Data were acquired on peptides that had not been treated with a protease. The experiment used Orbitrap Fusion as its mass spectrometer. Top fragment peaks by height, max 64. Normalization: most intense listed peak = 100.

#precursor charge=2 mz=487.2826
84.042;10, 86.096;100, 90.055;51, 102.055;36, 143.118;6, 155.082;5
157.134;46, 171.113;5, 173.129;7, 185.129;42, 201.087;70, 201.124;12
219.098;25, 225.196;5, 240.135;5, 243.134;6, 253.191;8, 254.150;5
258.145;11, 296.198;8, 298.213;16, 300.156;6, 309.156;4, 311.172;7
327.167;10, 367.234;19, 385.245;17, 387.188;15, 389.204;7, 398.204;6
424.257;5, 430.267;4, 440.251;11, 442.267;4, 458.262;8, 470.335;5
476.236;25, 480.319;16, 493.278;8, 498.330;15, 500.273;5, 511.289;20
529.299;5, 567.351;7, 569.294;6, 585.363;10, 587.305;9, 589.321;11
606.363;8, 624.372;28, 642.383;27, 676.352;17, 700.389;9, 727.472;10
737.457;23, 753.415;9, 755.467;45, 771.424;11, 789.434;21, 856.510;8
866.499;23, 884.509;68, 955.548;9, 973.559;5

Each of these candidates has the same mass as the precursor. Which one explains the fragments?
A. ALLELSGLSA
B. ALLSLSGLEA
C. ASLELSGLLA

Candidate B. Matched b and y ion counts: 6 for A, 15 for B and 3 for C.

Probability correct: 99%
Fragment matches: imm(L/I) at 86.10 | y1 at 90.06 | imm(E) at 102.06 | int. GL-CO at 143.12 | a2 at 157.13 | int. GL at 171.11 | int. LS-CO at 173.13 | b2 at 185.13 | y2-H2O at 201.09 | int. LS at 201.12 | y2 at 219.10 | int. LSG-H2O at 240.14 | int. LE at 243.13 | int. LSG at 258.15 | b3 at 298.21 | int. GLE at 300.16 | b4-H2O at 367.23 | b4 at 385.25 | int. SGLE at 387.19 | y4 at 389.20 | a5 at 470.34 | y5 at 476.24 | b5-H2O at 480.32 | b5 at 498.33 | b6-H2O at 567.35 | b6 at 585.36 | y6 at 589.32 | b7-H2O at 624.37 | b7 at 642.38 | y7 at 676.35 | a8 at 727.47 | b8-H2O at 737.46 | b8 at 755.47 | y8-H2O at 771.42 | y8 at 789.43 | a9 at 856.51 | b9-H2O at 866.50 | b9 at 884.51 | prec at 973.56